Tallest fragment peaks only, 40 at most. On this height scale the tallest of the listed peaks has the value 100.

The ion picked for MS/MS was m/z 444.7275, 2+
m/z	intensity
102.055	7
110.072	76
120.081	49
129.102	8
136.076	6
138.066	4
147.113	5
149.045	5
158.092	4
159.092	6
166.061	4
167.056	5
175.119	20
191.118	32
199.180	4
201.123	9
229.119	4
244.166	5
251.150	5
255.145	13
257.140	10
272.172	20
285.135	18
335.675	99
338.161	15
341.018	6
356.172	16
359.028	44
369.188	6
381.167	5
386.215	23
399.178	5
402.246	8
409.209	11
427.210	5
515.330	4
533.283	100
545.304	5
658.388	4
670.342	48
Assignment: TRGAC[+57.0215]APR
How sure: 80%
Could also be: none found
Neutral mass: 887.440 Da
Annotation: 175.119 is y1, 272.172 is y2, 386.215 is b4, 158.092 is y1-NH3, 255.145 is y2-NH3, 369.188 is b4-NH3

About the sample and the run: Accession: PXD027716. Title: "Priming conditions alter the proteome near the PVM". The sample originates from Mus musculus. Conditions of this sample: strain: T. gondii ME49 expressing GFP and luciferase; material: bone marrow-derived dendritic cells; treatment: Toxoplasma gondii infection; time: 2 h post-infection. Digestion protease: trypsin. How were the spectra acquired? On Q Exactive HF, using HCD.